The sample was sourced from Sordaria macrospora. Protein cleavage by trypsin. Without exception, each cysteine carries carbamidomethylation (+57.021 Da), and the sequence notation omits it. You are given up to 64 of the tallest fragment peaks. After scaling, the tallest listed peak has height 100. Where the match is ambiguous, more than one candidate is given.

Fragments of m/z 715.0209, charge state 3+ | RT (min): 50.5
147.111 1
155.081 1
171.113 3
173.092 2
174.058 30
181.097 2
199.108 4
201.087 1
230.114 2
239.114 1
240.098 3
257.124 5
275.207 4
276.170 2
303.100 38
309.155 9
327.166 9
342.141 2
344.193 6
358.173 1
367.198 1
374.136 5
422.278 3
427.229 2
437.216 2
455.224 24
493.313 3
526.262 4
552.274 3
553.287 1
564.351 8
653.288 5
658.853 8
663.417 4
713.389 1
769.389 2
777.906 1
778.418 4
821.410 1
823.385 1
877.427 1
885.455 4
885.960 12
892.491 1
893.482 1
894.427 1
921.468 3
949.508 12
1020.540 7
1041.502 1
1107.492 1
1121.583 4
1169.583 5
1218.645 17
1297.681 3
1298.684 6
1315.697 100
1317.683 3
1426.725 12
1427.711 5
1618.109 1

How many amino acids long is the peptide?
Length: 20 residues.

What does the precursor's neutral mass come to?
The m/z less the proton mass (1.00728), all multiplied by 3, is 2142.041 Da.

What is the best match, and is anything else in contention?
(ac)-MEAPTQQPPTAGNDVAAFKK - 0.99

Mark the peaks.
y1 147.111
internal-TA-H2O 155.081
internal-VA 171.113
internal-TA 173.092
b1 174.058
internal-PT-H2O 181.097
internal-PT 199.108
internal-EA 201.087
internal-TQ 230.114
internal-QQ 257.124
y2 275.207
internal-FK 276.170
b2 303.100
internal-PTQ-H2O 309.155
internal-PTQ 327.166
internal-TQQ 358.173
internal-PPTA 367.198
b3 374.136
y3 422.278
internal-PTQQ 455.224
y4 493.313
internal-PTQQP 552.274
y5 564.351
y6 663.417
y15-NH3^2 777.906
y17^2 885.455
y8 892.491
y9 949.508
y10 1020.540
y11 1121.583
y12 1218.645
y13-H2O 1297.681
y13-NH3 1298.684
y13 1315.697
y14-NH3 1426.725

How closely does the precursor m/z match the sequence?
m/z (calc) = 715.0211; error = -0.3 ppm.

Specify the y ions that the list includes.
y1, y2, y3, y4, y5, y6, y8, y9, y10, y11, y12, y13 and y17.